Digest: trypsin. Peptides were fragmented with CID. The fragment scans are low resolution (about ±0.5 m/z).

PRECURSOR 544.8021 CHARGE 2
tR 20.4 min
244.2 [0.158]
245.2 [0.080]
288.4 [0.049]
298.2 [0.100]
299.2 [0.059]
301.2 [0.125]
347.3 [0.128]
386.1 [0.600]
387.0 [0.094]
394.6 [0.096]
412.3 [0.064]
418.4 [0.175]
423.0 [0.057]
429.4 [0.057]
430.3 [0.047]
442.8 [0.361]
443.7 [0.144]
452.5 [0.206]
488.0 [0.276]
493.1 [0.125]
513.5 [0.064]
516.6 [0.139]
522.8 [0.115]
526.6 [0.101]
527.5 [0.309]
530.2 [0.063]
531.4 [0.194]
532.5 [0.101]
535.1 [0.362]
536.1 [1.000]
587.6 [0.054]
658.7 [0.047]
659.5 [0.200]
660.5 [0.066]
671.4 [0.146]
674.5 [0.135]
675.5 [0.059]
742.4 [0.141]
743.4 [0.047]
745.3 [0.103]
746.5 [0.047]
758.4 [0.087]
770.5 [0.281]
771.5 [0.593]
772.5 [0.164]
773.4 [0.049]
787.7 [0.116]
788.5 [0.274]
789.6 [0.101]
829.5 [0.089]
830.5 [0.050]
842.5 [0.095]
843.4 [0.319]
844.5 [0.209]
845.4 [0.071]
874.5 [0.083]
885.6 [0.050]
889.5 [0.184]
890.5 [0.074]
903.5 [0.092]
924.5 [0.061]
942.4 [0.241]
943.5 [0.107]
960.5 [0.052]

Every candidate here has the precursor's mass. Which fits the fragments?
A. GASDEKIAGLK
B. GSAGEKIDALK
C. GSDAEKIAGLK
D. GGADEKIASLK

D, that is, GGADEKIASLK.

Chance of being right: 99%
Ions assigned: p-H2O++ at 536.1, y7-NH3+ at 771.5, y9++ at 488.0, y7+ at 788.5, b10+ at 942.4, y8++ at 452.5, y6+ at 659.5, y5+ at 531.4, y4+ at 418.4, y7-NH3+ isotope at 772.5, b7+ at 671.4, b8+ at 742.4, y10++ at 516.6, y3+ at 347.3, b4+ at 301.2, b10+ isotope at 943.5, y7+ isotope at 789.6, y8+ at 903.5, b9+ at 829.5, y6+ isotope at 660.5, y5-H2O+ at 513.5, b5-H2O+ at 412.3, a6+ at 530.2, b10-H2O+ at 924.5, y8-H2O+ at 885.6, b9+ isotope at 830.5, b8+ isotope at 743.4